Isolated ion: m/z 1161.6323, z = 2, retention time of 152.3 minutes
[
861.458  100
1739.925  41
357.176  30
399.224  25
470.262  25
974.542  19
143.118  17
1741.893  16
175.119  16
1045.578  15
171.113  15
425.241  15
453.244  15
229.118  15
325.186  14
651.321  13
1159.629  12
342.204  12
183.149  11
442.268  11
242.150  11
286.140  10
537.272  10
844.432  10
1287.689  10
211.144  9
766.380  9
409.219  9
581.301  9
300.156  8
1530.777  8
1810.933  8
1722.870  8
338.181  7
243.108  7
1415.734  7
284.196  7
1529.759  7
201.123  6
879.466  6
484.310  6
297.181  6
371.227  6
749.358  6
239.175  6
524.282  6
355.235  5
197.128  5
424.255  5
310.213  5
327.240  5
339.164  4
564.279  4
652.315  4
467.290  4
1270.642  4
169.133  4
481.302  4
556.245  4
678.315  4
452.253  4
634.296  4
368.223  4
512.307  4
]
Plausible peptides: {"GIIDLAPLNQQNALPINQAYR": "secure, 99%"}
Mods: none; Formula: C103H168N30O31; Monoisotopic mass: 2321.2492 Da; Precursor mass error: +0.4 ppm; Share of listed intensity explained: 68%; Backbone bonds with an ion: 16 of 20; From protein: Guanosine-5'-triphosphate,3'-diphosphate pyrophosphatase (gppA, B4F1V2); Protein positions: 406-426; Taxon: Proteus mirabilis; Observed mass: 2321.250 Da; Stretches of unproven order: G1-I2, P7-N9, P15-I16
Peak assignments: 861.46 = y7, 1739.93 = y15, 399.22 = b4, 974.54 = y8, 143.12 = a2, 175.12 = y1, 1045.58 = y9, 171.11 = b2, 453.24 = PLNQ internal, 229.12 = ID internal, 325.19 = PLN internal, 651.32 = y5, 1159.63 = y10, 342.20 = IID internal, 183.15 = PL-CO internal, 537.27 = y4, 844.43 = y7-NH3, 1287.69 = y11, 211.14 = PL internal, 409.22 = y3, 581.30 = PLNQQ internal, 300.16 = DLA internal, 1810.93 = y16, 1722.87 = y15-NH3, 338.18 = y2, 243.11 = NQ internal, 1415.73 = y12, 284.20 = b3, 201.12 = ID-CO internal, 484.31 = a5, 371.23 = a4, 524.28 = PINQA internal, 1270.64 = y11-NH3, 634.30 = y5-NH3, 512.31 = b5

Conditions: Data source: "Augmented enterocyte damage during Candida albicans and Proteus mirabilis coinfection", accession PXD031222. Species listed for the study: Candida albicans and Proteus mirabilis HI4320. Experimental condition: strain: HI4320; medium: KBM cell culture medium; treatment: none (unconditioned medium); time: 5 h. Enzyme used for proteolysis: trypsin. Spectra were acquired on Q Exactive HF.